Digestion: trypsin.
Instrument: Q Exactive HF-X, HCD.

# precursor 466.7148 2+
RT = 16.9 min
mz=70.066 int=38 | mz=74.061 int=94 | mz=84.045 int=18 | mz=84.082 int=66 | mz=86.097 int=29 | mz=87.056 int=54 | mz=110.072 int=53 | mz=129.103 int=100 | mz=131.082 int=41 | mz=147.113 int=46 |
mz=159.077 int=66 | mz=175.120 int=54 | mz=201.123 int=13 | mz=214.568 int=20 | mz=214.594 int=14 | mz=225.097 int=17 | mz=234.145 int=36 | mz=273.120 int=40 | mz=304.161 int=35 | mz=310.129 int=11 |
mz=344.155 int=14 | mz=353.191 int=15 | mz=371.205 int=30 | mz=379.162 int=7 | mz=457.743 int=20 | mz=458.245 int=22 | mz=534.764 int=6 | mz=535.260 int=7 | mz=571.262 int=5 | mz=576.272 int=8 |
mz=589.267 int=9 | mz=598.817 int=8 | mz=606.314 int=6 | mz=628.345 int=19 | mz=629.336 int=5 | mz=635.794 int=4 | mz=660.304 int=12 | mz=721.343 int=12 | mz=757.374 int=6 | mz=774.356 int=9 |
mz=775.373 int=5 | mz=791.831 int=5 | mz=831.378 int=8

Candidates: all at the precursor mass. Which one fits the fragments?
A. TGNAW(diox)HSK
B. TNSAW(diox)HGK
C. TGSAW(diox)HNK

Answer: A
b and y ions with a match: 8 for A, 2 for B and 4 for C.

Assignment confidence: 0.90
Identified fragments: 129.103 y1-H2O, 74.061 a1, 84.082 imm K-NH3, 159.077 b2, 87.056 imm N, 110.072 imm H, 147.113 y1, 131.082 a2, 273.120 b3, 234.145 y2, 371.205 y3, 225.097 int(HS), 353.191 y3-H2O, 344.155 b4, 774.356 y6, 831.378 y7, 571.262 y4-H2O